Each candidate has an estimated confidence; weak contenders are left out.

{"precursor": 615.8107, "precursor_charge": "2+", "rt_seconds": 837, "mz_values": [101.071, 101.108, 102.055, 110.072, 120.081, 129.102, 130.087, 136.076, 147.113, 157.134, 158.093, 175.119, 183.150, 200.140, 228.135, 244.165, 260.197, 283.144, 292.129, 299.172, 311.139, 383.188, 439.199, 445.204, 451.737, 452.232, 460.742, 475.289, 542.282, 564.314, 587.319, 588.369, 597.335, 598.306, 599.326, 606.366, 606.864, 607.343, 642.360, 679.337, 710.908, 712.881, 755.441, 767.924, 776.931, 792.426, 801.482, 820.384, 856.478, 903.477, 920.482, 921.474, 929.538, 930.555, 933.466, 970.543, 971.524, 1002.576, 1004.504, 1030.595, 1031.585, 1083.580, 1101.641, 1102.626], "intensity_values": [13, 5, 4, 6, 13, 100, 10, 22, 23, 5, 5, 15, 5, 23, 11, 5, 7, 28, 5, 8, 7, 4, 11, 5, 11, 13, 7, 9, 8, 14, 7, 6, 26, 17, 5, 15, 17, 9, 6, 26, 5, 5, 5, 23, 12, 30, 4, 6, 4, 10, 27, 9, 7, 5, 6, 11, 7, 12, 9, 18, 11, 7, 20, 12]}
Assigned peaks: {"y7": 792.426, "a2": 283.144, "y8": 920.482, "y6": 679.337, "Y immonium": 136.076, "y1": 175.119, "y5": 564.314, "Q immonium": 101.071, "y8-NH3++": 452.232, "F immonium": 120.081, "y8-H2O++": 451.737, "b3": 439.199, "y9++": 542.282, "b2": 311.139, "y8++": 460.742, "K immonium": 101.108, "y1-NH3": 158.093}
Putative IDs:
1. FYQIDSSSKR 99%
Mods: none; Molecular formula: C54H83N15O18; Explained intensity: 32%; Cleavages seen: 6 of 9; Protein's organism: Methanococcus maripaludis

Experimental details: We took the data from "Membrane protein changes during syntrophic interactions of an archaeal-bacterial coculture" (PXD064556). Species listed for the study: Nitratidesulfovibrio vulgaris str. Hildenborough and Methanococcus maripaludis S2. Sample details: treatment: monoculture; material: whole cells; medium: CCMA medium, anaerobic, 37 °C; time: stationary phase. Digestion protease: trypsin. Spectra were recorded on Orbitrap Exploris 480 using HCD fragmentation.